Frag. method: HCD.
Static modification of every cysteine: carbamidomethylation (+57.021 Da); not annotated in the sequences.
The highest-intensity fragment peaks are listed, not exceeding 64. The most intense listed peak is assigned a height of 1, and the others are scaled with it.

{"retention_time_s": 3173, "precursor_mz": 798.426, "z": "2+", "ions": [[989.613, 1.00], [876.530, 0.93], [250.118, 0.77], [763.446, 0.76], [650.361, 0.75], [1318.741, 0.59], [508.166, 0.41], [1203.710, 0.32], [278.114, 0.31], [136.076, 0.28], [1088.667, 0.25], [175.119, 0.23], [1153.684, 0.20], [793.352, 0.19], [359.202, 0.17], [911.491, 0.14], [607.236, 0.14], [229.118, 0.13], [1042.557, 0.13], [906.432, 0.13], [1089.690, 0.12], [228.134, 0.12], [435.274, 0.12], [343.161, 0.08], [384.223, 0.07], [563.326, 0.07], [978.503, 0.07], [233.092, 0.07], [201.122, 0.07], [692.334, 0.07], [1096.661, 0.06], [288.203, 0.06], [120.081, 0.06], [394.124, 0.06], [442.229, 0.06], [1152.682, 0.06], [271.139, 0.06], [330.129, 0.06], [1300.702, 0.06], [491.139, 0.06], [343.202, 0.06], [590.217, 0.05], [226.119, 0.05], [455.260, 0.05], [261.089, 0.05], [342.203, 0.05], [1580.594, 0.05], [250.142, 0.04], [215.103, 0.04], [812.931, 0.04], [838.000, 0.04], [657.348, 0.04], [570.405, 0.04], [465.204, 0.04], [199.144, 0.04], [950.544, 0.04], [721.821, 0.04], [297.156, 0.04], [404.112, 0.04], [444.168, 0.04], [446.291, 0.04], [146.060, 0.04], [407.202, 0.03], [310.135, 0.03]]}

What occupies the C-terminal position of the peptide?
R, arginine.

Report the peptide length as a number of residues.
The peptide is 13 residues long.

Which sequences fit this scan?
NYDDVLLLSQFIR, firm, 99%

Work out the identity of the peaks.
175.119 is y_1 | 288.203 is y_2 | 435.274 is y_3 | 563.326 is y_4 | 650.361 is y_5 | 763.446 is y_6 | 876.530 is y_7 | 989.613 is y_8 | 1203.710 is y_10 | 1318.741 is y_11 | 278.114 is b_2 | 508.166 is b_4 | 607.236 is b_5 | 261.089 is b_2-NH3 | 491.139 is b_4-NH3 | 250.118 is a_2 | 201.122 is internal-LS | 215.103 is internal-DV | 330.129 is internal-DDV | 394.124 is internal-YDD | 120.081 is Imm-F | 136.076 is Imm-Y